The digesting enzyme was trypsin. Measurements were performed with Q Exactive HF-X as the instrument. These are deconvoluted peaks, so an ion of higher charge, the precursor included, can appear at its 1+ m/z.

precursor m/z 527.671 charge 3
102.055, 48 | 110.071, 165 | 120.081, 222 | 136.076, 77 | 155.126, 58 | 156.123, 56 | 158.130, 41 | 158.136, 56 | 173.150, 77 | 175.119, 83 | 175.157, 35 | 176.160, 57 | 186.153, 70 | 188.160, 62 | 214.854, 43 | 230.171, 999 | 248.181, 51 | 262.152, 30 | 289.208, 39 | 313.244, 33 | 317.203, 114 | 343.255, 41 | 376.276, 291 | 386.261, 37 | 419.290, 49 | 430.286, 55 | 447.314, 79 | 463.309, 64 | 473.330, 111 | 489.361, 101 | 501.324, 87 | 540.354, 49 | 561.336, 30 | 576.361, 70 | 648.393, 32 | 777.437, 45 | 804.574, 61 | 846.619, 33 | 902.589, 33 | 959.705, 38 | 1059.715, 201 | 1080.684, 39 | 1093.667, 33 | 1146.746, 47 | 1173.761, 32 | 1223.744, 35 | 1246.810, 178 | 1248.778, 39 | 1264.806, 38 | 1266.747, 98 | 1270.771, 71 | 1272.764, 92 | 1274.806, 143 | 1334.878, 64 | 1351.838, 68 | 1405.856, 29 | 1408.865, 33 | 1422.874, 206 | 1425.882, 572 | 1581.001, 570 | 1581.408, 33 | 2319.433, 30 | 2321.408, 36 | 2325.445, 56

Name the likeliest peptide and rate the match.
* (tmt)-SLAFEK(tmt)AK(tmt) (near certain, 99%)

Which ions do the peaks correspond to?
intact tag: 230.171
precursor: 1581.001
y1: 376.276
immonium F: 120.081
b1: 317.203
a3: 473.330
b3: 501.324
y2: 447.314
y6++: 576.361
y3: 804.574
b2: 430.286
immonium E: 102.055
b5: 777.437
a1: 289.208
y5: 1080.684
y7: 1264.806
b4: 648.393

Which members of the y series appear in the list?
y1, y2, y3, y5, y6 and y7.

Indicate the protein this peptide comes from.
Bromodomain adjacent to zinc finger domain protein 1A (BAZ1A, Q9NRL2), residues 319 to 326.

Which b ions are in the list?
b1, b2, b3, b4 and b5.